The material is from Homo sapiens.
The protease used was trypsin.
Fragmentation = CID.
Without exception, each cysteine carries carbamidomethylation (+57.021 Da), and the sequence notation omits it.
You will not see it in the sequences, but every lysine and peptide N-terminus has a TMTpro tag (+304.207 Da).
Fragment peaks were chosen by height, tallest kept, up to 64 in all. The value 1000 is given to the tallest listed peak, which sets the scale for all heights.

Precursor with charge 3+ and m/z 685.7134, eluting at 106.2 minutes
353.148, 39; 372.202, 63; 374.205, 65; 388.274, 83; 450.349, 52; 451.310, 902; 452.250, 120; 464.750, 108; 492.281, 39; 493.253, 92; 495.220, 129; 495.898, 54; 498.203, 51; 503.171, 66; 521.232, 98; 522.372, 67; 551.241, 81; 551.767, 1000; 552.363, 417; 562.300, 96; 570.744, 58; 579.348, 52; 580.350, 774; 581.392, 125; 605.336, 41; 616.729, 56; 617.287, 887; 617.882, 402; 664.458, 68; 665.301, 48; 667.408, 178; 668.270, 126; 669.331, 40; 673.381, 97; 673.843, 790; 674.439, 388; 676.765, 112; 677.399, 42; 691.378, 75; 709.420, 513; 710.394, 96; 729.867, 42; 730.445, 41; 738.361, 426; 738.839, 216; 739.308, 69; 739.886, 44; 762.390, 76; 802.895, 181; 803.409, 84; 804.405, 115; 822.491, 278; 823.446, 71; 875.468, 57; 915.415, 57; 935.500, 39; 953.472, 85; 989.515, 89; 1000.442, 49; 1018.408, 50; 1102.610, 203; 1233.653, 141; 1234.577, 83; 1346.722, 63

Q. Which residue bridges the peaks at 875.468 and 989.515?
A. The gap equals 114.047 and corresponds to asparagine (N), which has a residue mass of 114.043.

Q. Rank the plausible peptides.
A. AQEELNLMLEEK (firm, 99%)

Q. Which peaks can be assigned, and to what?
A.
- 451.310: y1
- 580.350: y2
- 709.420: y3
- 822.491: y4
- 762.390: b4
- 875.468: b5
- 989.515: b6
- 1102.610: b7
- 1233.653: b8
- 1346.722: b9
- 691.378: y3-H2O
- 935.500: y5-H2O
- 605.336: a3

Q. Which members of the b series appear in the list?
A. b4, b5, b6, b7, b8 and b9.